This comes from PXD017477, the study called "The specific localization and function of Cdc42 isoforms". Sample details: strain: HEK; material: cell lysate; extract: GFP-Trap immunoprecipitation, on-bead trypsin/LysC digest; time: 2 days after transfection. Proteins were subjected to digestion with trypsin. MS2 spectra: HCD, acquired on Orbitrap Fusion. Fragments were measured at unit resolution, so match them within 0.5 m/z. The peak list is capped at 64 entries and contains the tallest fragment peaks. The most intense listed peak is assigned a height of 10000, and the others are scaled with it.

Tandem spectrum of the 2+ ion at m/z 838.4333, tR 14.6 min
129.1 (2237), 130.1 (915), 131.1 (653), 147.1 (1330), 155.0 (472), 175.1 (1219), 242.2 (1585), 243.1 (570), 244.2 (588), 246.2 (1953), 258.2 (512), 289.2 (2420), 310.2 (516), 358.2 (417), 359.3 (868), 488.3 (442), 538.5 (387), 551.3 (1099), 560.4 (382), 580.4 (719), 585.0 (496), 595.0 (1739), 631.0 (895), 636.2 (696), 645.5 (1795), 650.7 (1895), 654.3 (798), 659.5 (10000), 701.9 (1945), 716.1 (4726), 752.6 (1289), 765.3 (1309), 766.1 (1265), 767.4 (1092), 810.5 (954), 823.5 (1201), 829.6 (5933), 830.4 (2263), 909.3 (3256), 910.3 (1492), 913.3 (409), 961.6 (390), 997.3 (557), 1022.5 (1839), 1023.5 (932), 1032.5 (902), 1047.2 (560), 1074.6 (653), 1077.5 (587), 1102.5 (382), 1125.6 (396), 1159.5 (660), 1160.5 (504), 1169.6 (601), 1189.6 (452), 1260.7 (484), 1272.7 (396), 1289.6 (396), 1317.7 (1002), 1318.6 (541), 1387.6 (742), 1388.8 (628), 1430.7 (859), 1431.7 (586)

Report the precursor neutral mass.
That works out to 1674.852 Da: (m/z − 1.00728) × 2.

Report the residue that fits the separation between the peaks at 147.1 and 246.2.
Gap 99.1: valine (V), residue mass 99.1.

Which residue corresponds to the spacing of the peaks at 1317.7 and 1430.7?
Gap of 113.0 observed, consistent with residue mass 113.1 for leucine or isoleucine (L/I).

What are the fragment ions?
129.1: y1-H2O, 147.1: y1, 242.2: b2, 246.2: y2, 359.3: y3, 488.3: y4, 595.0: b9++, 659.5: b10++, 716.1: b11++, 823.5: b6, 829.6: precursor-H2O++, 1074.6: b8, 1289.6: a10, 1317.7: b10, 1318.6: b10 13C, 1430.7: b11, 1431.7: b11 13C

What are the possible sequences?
LQYFRDHNNEIVK
Est. probability: 0.99
Other contenders: none in contention